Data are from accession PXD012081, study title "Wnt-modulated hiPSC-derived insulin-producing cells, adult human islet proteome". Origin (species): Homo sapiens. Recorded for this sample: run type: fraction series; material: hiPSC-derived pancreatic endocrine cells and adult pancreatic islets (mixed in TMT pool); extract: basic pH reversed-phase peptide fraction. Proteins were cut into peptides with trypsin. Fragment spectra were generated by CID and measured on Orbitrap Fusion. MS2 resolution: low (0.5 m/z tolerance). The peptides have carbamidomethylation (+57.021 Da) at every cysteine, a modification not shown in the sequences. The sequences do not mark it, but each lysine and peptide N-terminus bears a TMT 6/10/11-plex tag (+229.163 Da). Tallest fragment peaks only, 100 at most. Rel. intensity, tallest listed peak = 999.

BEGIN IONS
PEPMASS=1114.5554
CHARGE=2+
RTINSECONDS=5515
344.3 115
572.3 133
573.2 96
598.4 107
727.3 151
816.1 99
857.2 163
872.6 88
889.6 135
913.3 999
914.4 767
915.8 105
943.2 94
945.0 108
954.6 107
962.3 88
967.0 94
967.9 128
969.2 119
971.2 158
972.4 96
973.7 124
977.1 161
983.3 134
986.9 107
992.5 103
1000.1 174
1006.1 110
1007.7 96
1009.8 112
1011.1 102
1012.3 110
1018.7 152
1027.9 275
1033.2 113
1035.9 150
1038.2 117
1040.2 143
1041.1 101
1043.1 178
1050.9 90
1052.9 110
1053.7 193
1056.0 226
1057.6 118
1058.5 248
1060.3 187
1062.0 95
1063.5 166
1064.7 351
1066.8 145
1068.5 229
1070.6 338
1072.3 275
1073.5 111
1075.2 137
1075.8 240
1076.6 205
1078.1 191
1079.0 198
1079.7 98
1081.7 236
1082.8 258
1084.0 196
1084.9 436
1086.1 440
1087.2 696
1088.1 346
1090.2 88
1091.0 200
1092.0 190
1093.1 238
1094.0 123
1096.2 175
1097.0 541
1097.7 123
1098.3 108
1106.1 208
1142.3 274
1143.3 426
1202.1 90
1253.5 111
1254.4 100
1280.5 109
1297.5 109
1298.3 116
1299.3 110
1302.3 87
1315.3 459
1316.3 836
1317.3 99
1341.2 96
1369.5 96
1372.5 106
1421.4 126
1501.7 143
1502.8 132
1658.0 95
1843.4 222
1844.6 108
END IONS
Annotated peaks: y4 at 598.4, y5 at 727.3, y8 at 1086.1, y10 at 1315.3, b3 at 572.3, b6 at 913.3, b8 at 1142.3, b10 at 1372.5, b11 at 1501.7, y10-NH3 at 1298.3, y10-NH3 13C at 1299.3, b11 13C at 1502.8
Match: RGEIIDNDTEEEFYLR
Certainty: confident
Modified residues: only the fixed ones
Calculated mass: 2227.0960 Da
Protein match: Beta-catenin-like protein 1 (CTNNBL1, Q8WYA6)
Species: Homo sapiens
Residues whose order the peaks leave open: R1-E3, I4-D6, N7-D8, T9-E10, F13-R16